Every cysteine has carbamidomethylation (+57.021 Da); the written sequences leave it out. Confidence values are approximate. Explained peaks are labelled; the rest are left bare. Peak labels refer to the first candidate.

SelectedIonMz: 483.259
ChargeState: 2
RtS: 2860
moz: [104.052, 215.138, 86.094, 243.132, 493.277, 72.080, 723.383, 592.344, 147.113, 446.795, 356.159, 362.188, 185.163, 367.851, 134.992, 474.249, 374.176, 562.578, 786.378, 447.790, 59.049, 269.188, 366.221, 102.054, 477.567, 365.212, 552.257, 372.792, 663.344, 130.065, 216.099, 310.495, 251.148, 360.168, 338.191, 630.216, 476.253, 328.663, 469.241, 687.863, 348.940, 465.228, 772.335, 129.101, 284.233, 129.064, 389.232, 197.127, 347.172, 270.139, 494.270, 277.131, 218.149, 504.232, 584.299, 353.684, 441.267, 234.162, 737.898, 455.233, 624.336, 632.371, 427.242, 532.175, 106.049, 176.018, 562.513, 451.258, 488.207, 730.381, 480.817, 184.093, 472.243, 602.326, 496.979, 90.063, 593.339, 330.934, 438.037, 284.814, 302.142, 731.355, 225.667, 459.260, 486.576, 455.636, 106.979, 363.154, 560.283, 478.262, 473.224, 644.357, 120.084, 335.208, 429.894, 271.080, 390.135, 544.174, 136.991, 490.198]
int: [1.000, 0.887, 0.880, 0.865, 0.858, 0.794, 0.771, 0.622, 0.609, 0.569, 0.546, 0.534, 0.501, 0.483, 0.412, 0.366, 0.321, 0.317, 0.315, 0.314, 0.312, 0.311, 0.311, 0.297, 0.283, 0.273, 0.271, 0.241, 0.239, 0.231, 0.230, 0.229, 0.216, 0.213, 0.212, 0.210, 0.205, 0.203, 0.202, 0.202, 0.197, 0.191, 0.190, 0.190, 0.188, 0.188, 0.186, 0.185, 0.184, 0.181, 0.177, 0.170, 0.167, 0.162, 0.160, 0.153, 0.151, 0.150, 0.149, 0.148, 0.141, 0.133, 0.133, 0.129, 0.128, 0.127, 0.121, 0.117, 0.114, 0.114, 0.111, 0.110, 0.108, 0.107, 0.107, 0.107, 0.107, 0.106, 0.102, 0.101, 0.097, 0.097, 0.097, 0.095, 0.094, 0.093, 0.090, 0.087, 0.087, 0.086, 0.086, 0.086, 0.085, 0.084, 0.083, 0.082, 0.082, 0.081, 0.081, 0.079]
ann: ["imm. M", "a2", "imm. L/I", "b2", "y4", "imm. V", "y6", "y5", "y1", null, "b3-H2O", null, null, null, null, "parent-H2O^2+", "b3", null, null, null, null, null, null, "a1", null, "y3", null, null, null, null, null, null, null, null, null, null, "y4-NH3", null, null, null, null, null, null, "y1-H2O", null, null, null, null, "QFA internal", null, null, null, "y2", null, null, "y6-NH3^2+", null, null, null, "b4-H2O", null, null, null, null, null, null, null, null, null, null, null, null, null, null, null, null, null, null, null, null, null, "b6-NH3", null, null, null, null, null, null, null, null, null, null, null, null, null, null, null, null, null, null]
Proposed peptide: EIMVQFAK [99%]
Modifications: none
Elemental formula: C44H72N10O12S
Intensity explained: 42%
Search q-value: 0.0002
Protein match: Serine/arginine-rich splicing factor 2 (L484_021576, W9RSV8)
Precursor neutral mass: 964.503 Da

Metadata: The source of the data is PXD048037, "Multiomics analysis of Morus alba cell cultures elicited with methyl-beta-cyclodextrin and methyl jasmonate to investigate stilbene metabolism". Source species: Morus alba. Morus alba cell suspension cultures were elicited with methyl-beta-cyclodextrin plus methyl jasmonate to study stilbene biosynthesis. Elicited and control cultures were sampled over a time course, and label-free proteomics was run at 24, 48 and 72 hours alongside RNA-seq used to reannotate the genome. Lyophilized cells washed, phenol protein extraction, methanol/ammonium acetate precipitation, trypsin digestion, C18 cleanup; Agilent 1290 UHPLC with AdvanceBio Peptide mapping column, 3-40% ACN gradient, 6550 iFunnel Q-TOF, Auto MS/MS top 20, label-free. Recorded for this sample: material: suspension culture cells; extract: total protein, phenol extraction, tryptic digest; treatment: control (unelicited); time: 24 h. The peptides result from digestion with trypsin. Recorded with CID fragmentation (instrument: 6550 iFunnel Q-TOF LC/MS).